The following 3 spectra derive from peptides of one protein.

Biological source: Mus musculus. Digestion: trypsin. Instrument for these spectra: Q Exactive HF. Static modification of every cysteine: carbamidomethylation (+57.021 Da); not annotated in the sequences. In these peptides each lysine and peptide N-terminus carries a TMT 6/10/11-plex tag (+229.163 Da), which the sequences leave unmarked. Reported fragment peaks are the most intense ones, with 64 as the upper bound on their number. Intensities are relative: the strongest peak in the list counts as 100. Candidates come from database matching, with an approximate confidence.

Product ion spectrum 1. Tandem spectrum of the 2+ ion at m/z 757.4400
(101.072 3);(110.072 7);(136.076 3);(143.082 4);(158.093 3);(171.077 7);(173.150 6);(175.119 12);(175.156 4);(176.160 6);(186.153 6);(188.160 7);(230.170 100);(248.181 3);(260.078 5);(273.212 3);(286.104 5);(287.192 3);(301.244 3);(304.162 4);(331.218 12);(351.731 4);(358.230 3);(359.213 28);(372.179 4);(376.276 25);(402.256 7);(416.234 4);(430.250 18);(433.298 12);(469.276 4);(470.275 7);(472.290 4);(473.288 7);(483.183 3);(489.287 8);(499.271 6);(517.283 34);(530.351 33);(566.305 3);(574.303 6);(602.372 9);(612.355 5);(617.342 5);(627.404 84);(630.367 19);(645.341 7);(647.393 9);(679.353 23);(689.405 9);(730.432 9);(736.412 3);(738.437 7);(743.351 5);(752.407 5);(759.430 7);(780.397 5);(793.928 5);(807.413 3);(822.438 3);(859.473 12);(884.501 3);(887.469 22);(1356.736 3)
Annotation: 376.276 y1, 433.298 y2, 530.351 y3, 627.404 y4, 884.501 y6, 359.213 b1, 430.250 b2, 517.283 b3, 630.367 b4, 887.469 b6, 738.437 y5-H2O, 499.271 b3-H2O, 612.355 b4-H2O, 331.218 a1, 402.256 a2, 489.287 a3, 602.372 a4, 859.473 a6, 101.072 Imm-Q, 230.170 cleaved tag
Match: EASLQEPPGK
ID confidence: confident

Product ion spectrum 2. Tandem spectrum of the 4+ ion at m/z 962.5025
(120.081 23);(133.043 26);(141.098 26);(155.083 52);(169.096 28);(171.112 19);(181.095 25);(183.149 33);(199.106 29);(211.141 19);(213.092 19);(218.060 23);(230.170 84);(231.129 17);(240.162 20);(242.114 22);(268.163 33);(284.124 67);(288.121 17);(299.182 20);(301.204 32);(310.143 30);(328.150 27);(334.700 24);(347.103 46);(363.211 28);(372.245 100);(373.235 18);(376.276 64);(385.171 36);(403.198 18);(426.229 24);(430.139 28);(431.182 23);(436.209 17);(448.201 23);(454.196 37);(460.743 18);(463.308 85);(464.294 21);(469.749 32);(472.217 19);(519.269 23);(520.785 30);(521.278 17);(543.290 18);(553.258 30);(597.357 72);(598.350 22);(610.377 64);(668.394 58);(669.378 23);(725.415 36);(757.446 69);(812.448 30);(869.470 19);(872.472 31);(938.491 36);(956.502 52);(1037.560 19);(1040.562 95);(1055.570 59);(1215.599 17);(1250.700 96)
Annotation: 376.276 y1, 463.308 y2, 610.377 y3, 757.446 y4, 872.472 y5, 1040.562 y7, 520.785 y7 2+, 1250.700 y9, 301.204 b1, 372.245 b2, 597.357 b4, 668.394 b5, 725.415 b6, 812.448 b7, 869.470 b8, 956.502 b9, 1055.570 b10, 1215.599 b11, 938.491 b9-H2O, 1037.560 b10-H2O, 155.083 int(PG), 169.096 int(AP), 171.112 int(GL), 199.106 int(PT), 218.060 int(CG), 284.124 int(PAD), 288.121 int(GET), 310.143 int(PTE-H2O), 328.150 int(PTE), 347.103 int(CGE), 385.171 int(PTEG), 120.081 Imm-F, 133.043 Imm-C(cam), 230.170 cleaved tag
Match: AAPQAGSGSVCGETASVPGLPTEGSVPLPADFFSK
ID confidence: confident

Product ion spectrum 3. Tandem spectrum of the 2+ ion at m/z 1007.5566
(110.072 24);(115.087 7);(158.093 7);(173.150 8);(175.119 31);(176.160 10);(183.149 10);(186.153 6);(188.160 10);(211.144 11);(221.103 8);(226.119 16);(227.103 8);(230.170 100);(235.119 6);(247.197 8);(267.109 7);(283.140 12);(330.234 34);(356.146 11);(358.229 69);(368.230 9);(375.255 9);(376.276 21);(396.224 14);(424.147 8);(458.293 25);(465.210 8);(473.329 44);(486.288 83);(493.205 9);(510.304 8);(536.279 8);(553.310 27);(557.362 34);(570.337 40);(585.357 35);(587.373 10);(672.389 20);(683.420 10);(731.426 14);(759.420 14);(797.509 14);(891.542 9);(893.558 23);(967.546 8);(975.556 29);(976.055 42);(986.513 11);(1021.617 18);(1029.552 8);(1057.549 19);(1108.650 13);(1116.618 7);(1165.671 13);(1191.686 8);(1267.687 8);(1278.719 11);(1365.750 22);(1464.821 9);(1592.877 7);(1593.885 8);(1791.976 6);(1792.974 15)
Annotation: 175.119 y1, 570.337 y5, 683.420 y6, 893.558 y8, 1021.617 y10, 1108.650 y11, 358.229 b1, 486.288 b2, 585.357 b3, 672.389 b4, 759.420 b5, 158.093 y1-NH3, 553.310 y5-NH3, 1191.686 y12-CH4SO, 1278.719 y13-CH4SO, 1365.750 y14-CH4SO, 1464.821 y15-CH4SO, 1592.877 y16-CH4SO, 986.513 b8-CH4SO, 1057.549 b9-CH4SO, 1267.687 b11-CH4SO, 330.234 a1, 458.293 a2, 557.362 a3, 731.426 a5, 975.556 parent-CH4SO 2+, 183.149 int(PL-CO), 211.144 int(PL), 226.119 int(PQ), 283.140 int(PQG), 396.224 int(LPQG), 230.170 cleaved tag, 976.055 parent-CH4SO 2+ isotope, 1593.885 y16-CH4SO isotope
Match: QQVSSM[Oxidation]SGAPLLPQGLR
ID confidence: confident

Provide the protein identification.
Microtubule-associated protein tau (Mapt, P10637).

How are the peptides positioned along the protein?
QQVSSMSGAPLLPQGLR (131-147), AAPQAGSGSVCGETASVPGLPTEGSVPLPADFFSK (217-251), EASLQEPPGK (323-332).

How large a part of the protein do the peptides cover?
62 of 733 residues, which is 8%.